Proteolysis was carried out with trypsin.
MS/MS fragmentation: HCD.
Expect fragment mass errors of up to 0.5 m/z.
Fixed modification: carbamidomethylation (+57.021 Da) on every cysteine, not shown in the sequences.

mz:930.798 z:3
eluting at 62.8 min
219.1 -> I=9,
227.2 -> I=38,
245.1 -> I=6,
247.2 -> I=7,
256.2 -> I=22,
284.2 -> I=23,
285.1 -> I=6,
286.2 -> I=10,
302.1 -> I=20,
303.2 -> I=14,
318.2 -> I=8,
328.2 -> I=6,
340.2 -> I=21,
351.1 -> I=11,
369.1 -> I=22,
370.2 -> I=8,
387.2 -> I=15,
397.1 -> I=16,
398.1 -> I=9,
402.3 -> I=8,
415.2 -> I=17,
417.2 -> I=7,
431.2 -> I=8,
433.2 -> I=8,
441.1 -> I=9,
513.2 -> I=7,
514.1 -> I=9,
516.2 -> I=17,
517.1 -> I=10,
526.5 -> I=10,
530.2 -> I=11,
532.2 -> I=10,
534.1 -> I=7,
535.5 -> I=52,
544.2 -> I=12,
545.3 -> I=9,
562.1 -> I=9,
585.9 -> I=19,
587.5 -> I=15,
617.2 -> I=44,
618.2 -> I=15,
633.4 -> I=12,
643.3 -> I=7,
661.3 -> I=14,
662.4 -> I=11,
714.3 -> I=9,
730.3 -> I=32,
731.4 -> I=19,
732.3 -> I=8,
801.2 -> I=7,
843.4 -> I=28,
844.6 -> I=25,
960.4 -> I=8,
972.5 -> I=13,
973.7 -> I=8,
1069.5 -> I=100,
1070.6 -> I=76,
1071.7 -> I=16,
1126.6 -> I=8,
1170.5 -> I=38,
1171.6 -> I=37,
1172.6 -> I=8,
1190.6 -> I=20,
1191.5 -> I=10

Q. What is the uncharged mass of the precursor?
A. Multiplying (m/z − 1.00728) by 3 gives a neutral mass of 2789.372 Da.

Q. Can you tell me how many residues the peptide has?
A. Residue count: 24.

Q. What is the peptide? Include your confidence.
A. EDGIFVAQTDNPWFTPELITNVQR 99%

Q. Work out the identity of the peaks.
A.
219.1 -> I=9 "?",
227.2 -> I=38 "?",
245.1 -> I=6 "b(2)",
247.2 -> I=7 "?",
256.2 -> I=22 "?",
284.2 -> I=23 "?",
285.1 -> I=6 "?",
286.2 -> I=10 "?",
302.1 -> I=20 "b(3)",
303.2 -> I=14 "?",
318.2 -> I=8 "?",
328.2 -> I=6 "?",
340.2 -> I=21 "?",
351.1 -> I=11 "?",
369.1 -> I=22 "?",
370.2 -> I=8 "?",
387.2 -> I=15 "?",
397.1 -> I=16 "b(4)-H2O",
398.1 -> I=9 "?",
402.3 -> I=8 "?",
415.2 -> I=17 "b(4)",
417.2 -> I=7 "?",
431.2 -> I=8 "?",
433.2 -> I=8 "?",
441.1 -> I=9 "?",
513.2 -> I=7 "?",
514.1 -> I=9 "?",
516.2 -> I=17 "y(4)",
517.1 -> I=10 "?",
526.5 -> I=10 "?",
530.2 -> I=11 "?",
532.2 -> I=10 "?",
534.1 -> I=7 "a(5)",
535.5 -> I=52 "y(9)²⁺",
544.2 -> I=12 "b(5)-H2O",
545.3 -> I=9 "?",
562.1 -> I=9 "b(5)",
585.9 -> I=19 "y(10)²⁺",
587.5 -> I=15 "?",
617.2 -> I=44 "y(5)",
618.2 -> I=15 "y(5) M+1",
633.4 -> I=12 "?",
643.3 -> I=7 "b(6)-H2O",
661.3 -> I=14 "b(6)",
662.4 -> I=11 "?",
714.3 -> I=9 "b(7)-H2O",
730.3 -> I=32 "y(6)",
731.4 -> I=19 "y(6) M+1",
732.3 -> I=8 "?",
801.2 -> I=7 "?",
843.4 -> I=28 "y(7)",
844.6 -> I=25 "?",
960.4 -> I=8 "?",
972.5 -> I=13 "y(8)",
973.7 -> I=8 "y(8) M+1",
1069.5 -> I=100 "y(9)",
1070.6 -> I=76 "y(9) M+1",
1071.7 -> I=16 "?",
1126.6 -> I=8 "?",
1170.5 -> I=38 "y(10)",
1171.6 -> I=37 "?",
1172.6 -> I=8 "?",
1190.6 -> I=20 "b(11)",
1191.5 -> I=10 "b(11) M+1"